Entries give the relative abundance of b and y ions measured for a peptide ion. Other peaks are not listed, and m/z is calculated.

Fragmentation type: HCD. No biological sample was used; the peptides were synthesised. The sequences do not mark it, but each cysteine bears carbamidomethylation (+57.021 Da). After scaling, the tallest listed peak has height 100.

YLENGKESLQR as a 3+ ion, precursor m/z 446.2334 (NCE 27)
(175.119;6) <y1>
(277.155;15) <b2>
(303.178;7) <y2>
(380.719;3) <y6²⁺>
(406.197;2) <b3>
(409.230;10) <y7²⁺>
(416.262;4) <y3>
(466.251;33) <y8²⁺>
(503.294;20) <y4>
(530.773;100) <y9²⁺>
(577.262;1) <b5>
(587.315;98) <y10²⁺>
(632.336;31) <y5>
(705.357;1) <b6>
(760.431;3) <y6>
(817.453;9) <y7>
(931.496;5) <y8>

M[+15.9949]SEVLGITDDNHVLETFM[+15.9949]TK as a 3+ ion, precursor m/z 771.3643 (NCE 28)
(147.113;2) <y1>
(235.075;43) <b2>
(248.160;6) <y2>
(364.117;41) <b3>
(395.196;4) <y3>
(463.186;29) <b4>
(542.264;2) <y4>
(561.287;2) <y9²⁺>
(576.270;8) <b5>
(618.308;4) <y10²⁺>
(633.291;5) <b6>
(643.312;8) <y5>
(675.822;4) <y11²⁺>
(733.335;8) <y12²⁺>
(746.375;2) <b7>
(783.859;33) <y13²⁺>
(840.401;13) <y14²⁺>
(868.912;100) <y15²⁺>
(885.439;15) <y7>
(925.454;68) <y16²⁺>
(962.450;2) <b9>
(974.988;28) <y17²⁺>
(984.507;7) <y8>
(1039.509;13) <y18²⁺>
(1083.025;5) <y19²⁺>

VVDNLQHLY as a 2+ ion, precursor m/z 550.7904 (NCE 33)
(182.081;17) <y1>
(199.144;39) <b2>
(295.165;9) <y2>
(314.171;2) <b3>
(428.214;3) <b4>
(432.224;62) <y3>
(451.722;2) <y7²⁺>
(460.253;2) <b8²⁺>
(501.256;9) <y8²⁺>
(560.283;12) <y4>
(673.367;12) <y5>
(787.410;14) <y6>
(806.416;3) <b7>
(902.437;100) <y7>
(919.500;1) <b8>
(1001.505;19) <y8>

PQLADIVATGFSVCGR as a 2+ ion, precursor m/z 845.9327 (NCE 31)
(175.119;17) <y1>
(226.119;100) <b2>
(339.203;51) <b3>
(392.171;9) <y3>
(410.240;31) <b4>
(525.267;60) <b5>
(578.271;8) <y5>
(638.351;22) <b6>
(725.340;8) <y6>
(733.377;10) <y14²⁺>
(737.419;16) <b7>
(782.361;36) <y7>
(883.409;37) <y8>
(909.504;8) <b9>
(954.446;90) <y9>
(1053.515;92) <y10>
(1166.599;31) <y11>
(1281.626;41) <y12>
(1352.663;46) <y13>
(1465.747;50) <y14>

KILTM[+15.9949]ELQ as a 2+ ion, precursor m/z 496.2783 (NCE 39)
(147.076;100) <y1>
(242.186;6) <b2>
(260.160;11) <y2>
(302.180;2) <b5²⁺>
(355.270;16) <b3>
(456.318;11) <b4>
(603.353;13) <b5>
(732.396;32) <b6>
(845.480;3) <b7>

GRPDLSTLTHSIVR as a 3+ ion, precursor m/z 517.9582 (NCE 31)
(175.119;33) <y1>
(214.130;13) <b2>
(274.187;5) <y2>
(306.185;60) <y5²⁺>
(356.709;26) <y6²⁺>
(387.271;17) <y3>
(413.251;4) <y7²⁺>
(420.732;3) <b8²⁺>
(426.210;23) <b4>
(463.775;4) <y8²⁺>
(471.256;11) <b9²⁺>
(474.303;100) <y4>
(539.294;19) <b5>
(539.786;6) <b10²⁺>
(563.833;3) <y10²⁺>
(583.302;11) <b11²⁺>
(611.362;75) <y5>
(626.326;23) <b6>
(669.872;10) <y12²⁺>
(712.410;81) <y6>
(727.373;61) <b7>
(825.494;12) <y7>
(840.457;33) <b8>
(926.542;6) <y8>
(941.505;31) <b9>
(1013.574;4) <y9>

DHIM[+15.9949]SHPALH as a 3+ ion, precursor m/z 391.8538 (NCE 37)
(156.077;100) <y1>
(219.129;16) <y4²⁺>
(253.093;68) <b2>
(269.161;20) <y2>
(287.658;5) <y5²⁺>
(331.174;1) <y6²⁺>
(340.198;15) <y3>
(366.177;19) <b3>
(369.155;3) <b6²⁺>
(404.692;1) <y7²⁺>
(417.682;1) <b7²⁺>
(437.251;30) <y4>
(453.200;1) <b8²⁺>
(513.213;4) <b4>
(574.310;1) <y5>
(600.245;1) <b5>
(661.342;1) <y6>
(737.304;2) <b6>

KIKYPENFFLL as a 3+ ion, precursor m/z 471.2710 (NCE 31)
(132.102;100) <y1>
(242.186;7) <b2>
(245.186;15) <y2>
(437.245;13) <b7²⁺>
(510.779;32) <b8²⁺>
(533.345;13) <b4>
(584.313;9) <b9²⁺>
(759.440;8) <b6>
(873.483;13) <b7>
(1020.551;25) <b8>
(1167.620;10) <b9>

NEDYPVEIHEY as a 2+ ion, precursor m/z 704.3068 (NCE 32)
(182.081;5) <y1>
(244.093;100) <b2>
(311.124;2) <y2>
(359.120;90) <b3>
(443.719;18) <y7²⁺>
(448.183;92) <y3>
(522.183;3) <b4>
(525.251;2) <y8²⁺>
(561.267;22) <y4>
(619.236;2) <b5>
(690.309;21) <y5>
(789.378;12) <y6>
(886.430;75) <y7>
(1049.494;15) <y8>
(1164.521;10) <y9>

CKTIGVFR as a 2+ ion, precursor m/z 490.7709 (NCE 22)
(175.119;6) <y1>
(289.133;43) <b2>
(322.187;5) <y2>
(390.181;16) <b3>
(410.756;8) <y7²⁺>
(478.277;35) <y4>
(503.265;9) <b4>
(591.361;26) <y5>
(692.409;100) <y6>
(806.423;5) <b7>

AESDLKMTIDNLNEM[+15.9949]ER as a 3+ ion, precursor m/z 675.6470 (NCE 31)
(175.119;21) <y1>
(201.087;70) <b2>
(288.119;5) <b3>
(304.162;9) <y2>
(347.645;3) <y5²⁺>
(403.146;6) <b4>
(404.187;5) <y6²⁺>
(438.710;4) <b8²⁺>
(451.197;14) <y3>
(516.230;20) <b5>
(552.766;4) <b10²⁺>
(580.240;32) <y4>
(609.787;5) <b11²⁺>
(666.329;25) <b12²⁺>
(694.282;100) <y5>
(723.351;3) <b13²⁺>
(755.355;8) <y12²⁺>
(775.365;11) <b7>
(807.367;24) <y6>
(811.897;13) <y13²⁺>
(869.411;5) <y14²⁺>
(876.413;22) <b8>
(912.927;22) <y15²⁺>
(921.409;18) <y7>
(989.497;10) <b9>
(1036.436;22) <y8>
(1104.524;17) <b10>
(1149.521;4) <y9>
(1218.567;17) <b11>
(1250.568;14) <y10>
(1381.609;10) <y11>